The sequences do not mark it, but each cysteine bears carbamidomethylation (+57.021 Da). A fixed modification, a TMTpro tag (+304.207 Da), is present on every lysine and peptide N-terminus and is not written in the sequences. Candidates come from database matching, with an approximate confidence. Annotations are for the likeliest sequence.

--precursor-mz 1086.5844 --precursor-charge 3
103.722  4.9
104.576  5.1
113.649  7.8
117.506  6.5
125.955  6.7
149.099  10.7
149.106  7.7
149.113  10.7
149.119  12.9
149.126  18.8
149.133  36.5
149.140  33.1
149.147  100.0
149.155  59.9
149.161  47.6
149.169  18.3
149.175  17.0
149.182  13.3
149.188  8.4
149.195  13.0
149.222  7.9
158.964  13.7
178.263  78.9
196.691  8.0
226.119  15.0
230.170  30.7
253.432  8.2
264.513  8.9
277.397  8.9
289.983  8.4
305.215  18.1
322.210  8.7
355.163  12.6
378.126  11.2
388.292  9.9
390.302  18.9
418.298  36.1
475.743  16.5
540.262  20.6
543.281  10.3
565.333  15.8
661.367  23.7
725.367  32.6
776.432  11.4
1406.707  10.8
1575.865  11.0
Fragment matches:
1575.865,y8
418.298,b1
565.333,b2
725.367,b3
1406.707,b9
661.367,b3-CH4SO
390.302,a1
305.215,tag ion
Best hit: LM[+15.9949]CPQEIVDYIADKKDVYE (90%)
Modifications: oxidation on M2; Theoretical neutral mass: 3256.7181 Da; Share of listed intensity explained: 19%; Backbone bonds with an ion: 5 of 18; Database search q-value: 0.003; Species: Mus musculus; Residues whose order the peaks leave open: P4-D9, Y10-I11, A12-E19

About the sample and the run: Material from Mus musculus was analysed. Proteins were digested with trypsin. Spectra were recorded on Orbitrap Fusion Lumos using HCD fragmentation.